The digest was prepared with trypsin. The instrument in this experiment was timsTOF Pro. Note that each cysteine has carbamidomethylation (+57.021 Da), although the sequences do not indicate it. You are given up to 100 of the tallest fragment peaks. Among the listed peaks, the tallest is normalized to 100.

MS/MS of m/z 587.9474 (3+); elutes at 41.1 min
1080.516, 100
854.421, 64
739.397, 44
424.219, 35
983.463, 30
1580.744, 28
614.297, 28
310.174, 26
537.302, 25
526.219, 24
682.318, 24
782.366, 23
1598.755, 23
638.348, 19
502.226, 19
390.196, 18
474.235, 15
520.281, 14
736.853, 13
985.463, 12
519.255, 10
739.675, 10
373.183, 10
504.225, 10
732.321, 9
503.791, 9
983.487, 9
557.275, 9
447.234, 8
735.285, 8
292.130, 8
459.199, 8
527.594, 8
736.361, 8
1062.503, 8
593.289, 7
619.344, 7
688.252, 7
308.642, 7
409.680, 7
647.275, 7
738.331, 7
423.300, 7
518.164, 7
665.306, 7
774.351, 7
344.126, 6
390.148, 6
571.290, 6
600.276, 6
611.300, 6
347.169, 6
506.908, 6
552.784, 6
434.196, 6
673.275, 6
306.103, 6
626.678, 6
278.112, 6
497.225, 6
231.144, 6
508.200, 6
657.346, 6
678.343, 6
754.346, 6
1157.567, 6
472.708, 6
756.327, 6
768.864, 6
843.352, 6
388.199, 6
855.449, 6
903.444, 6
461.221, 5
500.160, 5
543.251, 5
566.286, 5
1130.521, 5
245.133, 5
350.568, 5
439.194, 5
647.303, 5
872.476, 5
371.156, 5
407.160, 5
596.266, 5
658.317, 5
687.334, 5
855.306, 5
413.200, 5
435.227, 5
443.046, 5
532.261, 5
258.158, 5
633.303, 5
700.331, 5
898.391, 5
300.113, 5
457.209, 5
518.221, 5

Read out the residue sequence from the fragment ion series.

Given a precursor m/z of 587.9474 and a charge of 3+, the neutral mass equals 1760.820 Da.

y series, C-terminal end first, starting from the mass of water plus a proton (19.018):
y2 310.174: +291.156 = a gap (could be K + Y, in either order)
y3 424.219: +114.045 = N
y4 537.302: +113.083 = L/I
y5 638.348: +101.046 = T
y6 739.397: +101.049 = T
y7 854.421: +115.024 = D
y8 983.463: +129.042 = E
y9 1080.516: +97.053 = P
y 1598.755: +518.239 = an unresolved gap
Delta mass, final y ion to intact peptide (MH+): 163.07 = Y

b series read N-terminus first; origin at a proton (1.007):
b2 292.130: +291.123 = a gap (could be Q + Y, in either order)
b3 407.160: +115.030 = D
b5 682.318: +275.158 = a gap (could be F + K, in either order)

From b 292.130, y 1598.755 and the neutral mass: 128.05 = Q

What the steps support is YQD[275.158]PEDTTLN[291.156]; they leave the rest open. L is written for L/I.

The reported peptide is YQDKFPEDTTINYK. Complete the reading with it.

275.158: KF, 275.163 by calculation
291.156: YK, 291.158 by calculation
Whole peptide: calculated 1760.826 Da, measured 1760.820.

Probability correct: 99%
Peak annotations:
m/z 278.112: internal-NY
m/z 292.130: b(2)
m/z 310.174: y(2)
m/z 407.160: b(3)
m/z 424.219: y(3)
m/z 518.221: b(4)-NH3
m/z 519.255: internal-QDKF
m/z 520.281: y(4)-NH3
m/z 537.302: y(4)
m/z 614.297: y(10)++
m/z 638.348: y(5)
m/z 678.343: y(11)++
m/z 682.318: b(5)
m/z 739.397: y(6)
m/z 854.421: y(7)
m/z 983.463: y(8)
m/z 1062.503: y(9)-H2O
m/z 1080.516: y(9)
m/z 1580.744: y(13)-H2O
m/z 1598.755: y(13)